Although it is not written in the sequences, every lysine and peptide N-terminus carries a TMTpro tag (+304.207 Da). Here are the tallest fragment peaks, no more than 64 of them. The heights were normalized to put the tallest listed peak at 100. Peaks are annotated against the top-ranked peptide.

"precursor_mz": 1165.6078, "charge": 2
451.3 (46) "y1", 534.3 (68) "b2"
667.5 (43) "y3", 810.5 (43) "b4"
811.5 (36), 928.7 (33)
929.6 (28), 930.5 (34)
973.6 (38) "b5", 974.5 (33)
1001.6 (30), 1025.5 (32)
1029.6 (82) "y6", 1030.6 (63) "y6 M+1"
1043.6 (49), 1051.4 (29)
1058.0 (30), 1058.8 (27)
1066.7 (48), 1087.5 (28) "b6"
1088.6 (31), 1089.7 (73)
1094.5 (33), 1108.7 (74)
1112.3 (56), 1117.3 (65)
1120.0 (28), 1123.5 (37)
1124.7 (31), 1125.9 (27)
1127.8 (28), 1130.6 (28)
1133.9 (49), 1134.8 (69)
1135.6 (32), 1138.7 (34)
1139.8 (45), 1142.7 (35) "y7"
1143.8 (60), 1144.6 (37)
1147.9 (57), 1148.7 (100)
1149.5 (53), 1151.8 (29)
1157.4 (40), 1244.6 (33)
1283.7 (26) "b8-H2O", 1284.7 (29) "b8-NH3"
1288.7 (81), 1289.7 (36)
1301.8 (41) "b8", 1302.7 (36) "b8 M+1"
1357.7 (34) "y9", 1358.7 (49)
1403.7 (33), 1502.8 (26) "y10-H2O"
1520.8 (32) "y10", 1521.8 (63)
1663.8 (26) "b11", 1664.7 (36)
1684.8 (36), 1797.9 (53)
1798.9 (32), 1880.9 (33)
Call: NDLYYNTITNFSEK
P(correct): 99%
Could also be: n/a
PTMs: only the fixed ones; Theoretical neutral mass: 2329.2087 Da; Precursor error: -3.3 ppm; Cleavages seen: 8 of 13; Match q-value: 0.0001; Precursor neutral mass: 2329.201 Da; Stretches of unproven order: N1-D2, L3-Y4, T9-F11, S12-E13

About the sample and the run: Sample: Homo sapiens. Conditions of this sample: strain: HEK293T; material: cultured cells; extract: AHA-labelled newly synthesized proteins, streptavidin enrichment. Cleaved with trypsin. Data were collected with CID fragmentation on Orbitrap Fusion Lumos. Fragment masses are of low resolution, good to about 0.5 m/z.